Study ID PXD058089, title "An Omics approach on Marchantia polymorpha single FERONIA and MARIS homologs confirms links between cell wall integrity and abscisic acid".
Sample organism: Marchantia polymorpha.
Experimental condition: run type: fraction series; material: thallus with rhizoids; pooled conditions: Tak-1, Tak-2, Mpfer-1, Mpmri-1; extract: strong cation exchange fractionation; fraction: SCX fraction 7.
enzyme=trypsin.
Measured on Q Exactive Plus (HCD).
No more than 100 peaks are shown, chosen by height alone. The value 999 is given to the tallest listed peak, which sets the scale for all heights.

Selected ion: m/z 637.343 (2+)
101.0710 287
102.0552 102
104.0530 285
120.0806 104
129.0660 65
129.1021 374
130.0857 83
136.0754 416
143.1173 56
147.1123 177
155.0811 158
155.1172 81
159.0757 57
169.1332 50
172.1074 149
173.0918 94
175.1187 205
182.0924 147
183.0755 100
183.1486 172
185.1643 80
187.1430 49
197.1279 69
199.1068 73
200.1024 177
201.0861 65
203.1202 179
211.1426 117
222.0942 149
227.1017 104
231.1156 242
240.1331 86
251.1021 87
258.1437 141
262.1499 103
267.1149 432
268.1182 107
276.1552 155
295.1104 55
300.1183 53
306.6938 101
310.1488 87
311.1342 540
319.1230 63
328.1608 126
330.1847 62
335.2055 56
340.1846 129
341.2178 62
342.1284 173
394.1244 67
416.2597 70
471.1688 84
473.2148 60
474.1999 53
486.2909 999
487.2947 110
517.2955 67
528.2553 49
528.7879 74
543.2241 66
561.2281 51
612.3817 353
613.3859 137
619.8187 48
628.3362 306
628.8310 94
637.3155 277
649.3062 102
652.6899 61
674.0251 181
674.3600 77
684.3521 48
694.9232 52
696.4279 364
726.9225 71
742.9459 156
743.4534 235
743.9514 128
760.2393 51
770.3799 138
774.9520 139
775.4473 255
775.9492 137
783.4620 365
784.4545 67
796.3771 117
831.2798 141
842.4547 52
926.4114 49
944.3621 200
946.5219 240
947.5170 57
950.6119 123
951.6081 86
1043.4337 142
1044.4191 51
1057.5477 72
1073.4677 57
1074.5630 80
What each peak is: 101.0710 (a1+); 102.0552 (immonium E); 129.1021 (y1-H2O+); 130.0857 (y1-NH3+); 136.0754 (immonium Y); 147.1123 (y1+); 172.1074 (a2+); 182.0924 (b2-H2O+); 183.0755 (b2-NH3+); 183.1486 (int PI-CO); 200.1024 (b2+); 211.1426 (int PI); 251.1021 (int YS); 258.1437 (y2-H2O+); 276.1552 (y2+); 310.1488 (b3-H2O+); 311.1342 (b3-NH3+); 328.1608 (b3+); 340.1846 (int PIE); 473.2148 (b4-H2O+); 474.1999 (b4-NH3+); 486.2909 (y4+); 487.2947 (y4+ isotope); 528.7879 (y9-H2O++); 561.2281 (b5-NH3+); 628.3362 (precursor-H2O++); 696.4279 (y6+); 770.3799 (b7-H2O+); 783.4620 (y7+); 946.5219 (y8+); 947.5170 (y8+ isotope); 1057.5477 (y9-NH3+)
Top hit: QAQYSPIPIEK (confidence 0.99)
PTMs: none
Theoretical neutral mass: 1272.6714 Da
Backbone bonds with an ion: 7 of 10
Organism: Marchantia polymorpha
Residues whose order the peaks leave open: Q1-A2, P6-I7, P8-I9